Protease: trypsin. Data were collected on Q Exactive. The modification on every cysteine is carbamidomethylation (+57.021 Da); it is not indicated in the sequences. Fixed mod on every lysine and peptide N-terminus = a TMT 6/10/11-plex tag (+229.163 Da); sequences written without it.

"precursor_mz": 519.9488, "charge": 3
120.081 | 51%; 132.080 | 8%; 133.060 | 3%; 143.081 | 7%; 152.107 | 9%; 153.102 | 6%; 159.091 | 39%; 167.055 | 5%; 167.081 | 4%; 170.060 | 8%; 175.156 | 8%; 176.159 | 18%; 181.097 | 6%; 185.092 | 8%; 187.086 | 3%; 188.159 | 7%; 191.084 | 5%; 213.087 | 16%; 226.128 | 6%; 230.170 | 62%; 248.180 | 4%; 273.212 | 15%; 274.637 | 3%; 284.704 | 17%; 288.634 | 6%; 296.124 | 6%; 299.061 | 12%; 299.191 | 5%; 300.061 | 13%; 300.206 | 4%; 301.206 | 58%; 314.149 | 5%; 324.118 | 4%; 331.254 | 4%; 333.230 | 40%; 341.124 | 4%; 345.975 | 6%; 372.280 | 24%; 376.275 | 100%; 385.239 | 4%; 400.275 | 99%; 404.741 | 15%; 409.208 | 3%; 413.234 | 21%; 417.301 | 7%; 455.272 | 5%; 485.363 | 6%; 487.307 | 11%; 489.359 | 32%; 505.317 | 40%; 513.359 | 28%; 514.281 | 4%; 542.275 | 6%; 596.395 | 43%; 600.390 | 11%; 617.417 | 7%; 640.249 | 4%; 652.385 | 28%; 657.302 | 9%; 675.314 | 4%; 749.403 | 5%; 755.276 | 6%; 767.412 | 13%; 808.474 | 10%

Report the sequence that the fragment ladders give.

The 3+ precursor at m/z 519.9488 corresponds to a neutral mass of 1556.825 Da.

y ladder, starting at 19.018 for water plus a proton, read from the C-terminus:
y1 376.275: +357.257 = K(+229.16)
y2 505.317: +129.042 = E
y3 652.385: +147.068 = F
y4 767.412: +115.027 = D
What remains between the final y ion and the whole peptide (MH+)? 790.42 = an unresolved gap

The b ions, taken from the N-terminus, build up from a proton (1.007):
b1 301.206: +300.199 = A with the terminal +229.16
b2 400.275: +99.069 = V
b3 513.359: +113.084 = L/I

The complement of y 767.412 lies 278.07 from b 513.359: possibly M + M(+15.99) (order not shown)

Reading, N- to C-terminus: AVL[gap 278.07]DFEK (unresolved stretches are given as masses). Any L could be I.

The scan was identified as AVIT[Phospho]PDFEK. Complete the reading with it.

- T[Phospho]P: calculated 278.067, observed 278.07
The peptide's calculated mass is 1556.826 Da.

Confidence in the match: very strong
Peak identities: immonium F 120.081, int. PD-CO 185.092, int. PD 213.087, intact tag 230.170, a1 273.212, b1 301.206, a2 372.280, y1 376.275, b2 400.275, a3 485.363, y2-H2O 487.307, y2 505.317, b3 513.359, b4-H3PO4 596.395, y3 652.385, y4-H2O 749.403, y4 767.412, b6-H3PO4 808.474